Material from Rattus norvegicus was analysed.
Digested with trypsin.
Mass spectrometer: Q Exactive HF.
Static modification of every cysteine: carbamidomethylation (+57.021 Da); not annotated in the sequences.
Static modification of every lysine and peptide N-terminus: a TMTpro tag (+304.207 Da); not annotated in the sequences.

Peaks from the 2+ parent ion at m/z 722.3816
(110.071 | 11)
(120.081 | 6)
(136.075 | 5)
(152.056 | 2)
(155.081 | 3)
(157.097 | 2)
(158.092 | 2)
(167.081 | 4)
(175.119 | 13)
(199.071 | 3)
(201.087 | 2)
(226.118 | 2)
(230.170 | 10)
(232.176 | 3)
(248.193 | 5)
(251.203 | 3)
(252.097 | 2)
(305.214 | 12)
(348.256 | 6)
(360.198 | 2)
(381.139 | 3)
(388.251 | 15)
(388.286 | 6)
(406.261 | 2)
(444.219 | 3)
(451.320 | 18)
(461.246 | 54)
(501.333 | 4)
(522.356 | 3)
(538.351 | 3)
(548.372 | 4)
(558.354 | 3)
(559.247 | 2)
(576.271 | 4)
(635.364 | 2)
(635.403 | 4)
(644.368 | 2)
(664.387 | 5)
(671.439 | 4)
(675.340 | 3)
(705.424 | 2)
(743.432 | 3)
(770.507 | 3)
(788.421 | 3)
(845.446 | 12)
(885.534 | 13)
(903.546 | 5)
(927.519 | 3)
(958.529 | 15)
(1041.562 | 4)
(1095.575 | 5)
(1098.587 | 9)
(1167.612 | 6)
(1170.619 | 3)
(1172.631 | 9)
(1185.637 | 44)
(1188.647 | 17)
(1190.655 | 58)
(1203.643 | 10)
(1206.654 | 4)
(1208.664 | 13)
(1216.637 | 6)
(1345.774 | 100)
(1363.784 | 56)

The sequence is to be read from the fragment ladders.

Neutral precursor mass: 1442.749 Da, from m/z 722.3816 at charge 2+.

From a start of water plus a proton (19.018), the y ions read from the C-terminal end:
y1 175.119: +156.101 = R
y3 360.198: +185.079 = tentatively A + N, or G + Q, order unknown
y4 461.246: +101.048 = T
y5 576.271: +115.025 = D
y6 675.340: +99.069 = V
y7 788.421: +113.081 = L/I
y8 845.446: +57.025 = G
y9 958.529: +113.083 = L/I
Gap between the last y ion and the whole peptide (MH+): 485.23 = T(+79.97) with the terminal +304.21

From these steps alone: T(ph)LGLVDT[gap 185.079]R. Mass does not tell L from I, so L stands for either.

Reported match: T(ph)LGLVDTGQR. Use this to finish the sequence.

185.079 = GQ (calculated 185.080)
Its calculated mass is 1442.745 Da, and the precursor gives 1442.749.

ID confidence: 0.99
Assigned peaks: 175.119 is y1, 360.198 is y3, 461.246 is y4, 576.271 is y5, 675.340 is y6, 788.421 is y7, 845.446 is y8, 958.529 is y9, 158.092 is y1-NH3, 444.219 is y4-NH3, 559.247 is y5-NH3, 501.333 is b2-H3PO4, 558.354 is b3-H3PO4, 671.439 is b4-H3PO4, 770.507 is b5-H3PO4, 885.534 is b6-H3PO4, 305.214 is tag ion